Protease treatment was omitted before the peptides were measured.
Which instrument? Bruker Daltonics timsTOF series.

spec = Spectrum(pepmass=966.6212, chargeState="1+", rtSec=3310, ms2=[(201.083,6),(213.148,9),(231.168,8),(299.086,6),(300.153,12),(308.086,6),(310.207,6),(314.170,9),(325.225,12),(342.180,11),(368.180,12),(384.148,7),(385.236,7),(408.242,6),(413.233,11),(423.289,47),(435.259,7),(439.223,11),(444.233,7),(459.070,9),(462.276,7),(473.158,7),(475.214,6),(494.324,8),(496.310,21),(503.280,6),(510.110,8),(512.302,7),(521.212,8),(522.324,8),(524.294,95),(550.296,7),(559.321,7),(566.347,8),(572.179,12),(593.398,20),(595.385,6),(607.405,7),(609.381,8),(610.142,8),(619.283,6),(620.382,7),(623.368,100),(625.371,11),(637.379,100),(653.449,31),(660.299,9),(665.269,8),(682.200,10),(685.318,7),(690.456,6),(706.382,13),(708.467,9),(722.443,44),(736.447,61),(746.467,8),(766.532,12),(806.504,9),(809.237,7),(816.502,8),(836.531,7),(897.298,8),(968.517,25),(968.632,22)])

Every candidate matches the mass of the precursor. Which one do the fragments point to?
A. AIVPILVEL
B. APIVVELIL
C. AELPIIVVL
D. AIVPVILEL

Choice C, AELPIIVVL. Matches (b and y ions) = 2 for A, 2 for B, 8 for C and 1 for D.

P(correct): 99%
Marked peaks: 231.17 (y2), 653.45 (y6), 766.53 (y7), 201.08 (b2), 314.17 (b3), 524.29 (b5), 637.38 (b6), 736.45 (b7), 496.31 (a5), 609.38 (a6), 423.29 (internal-PIIV)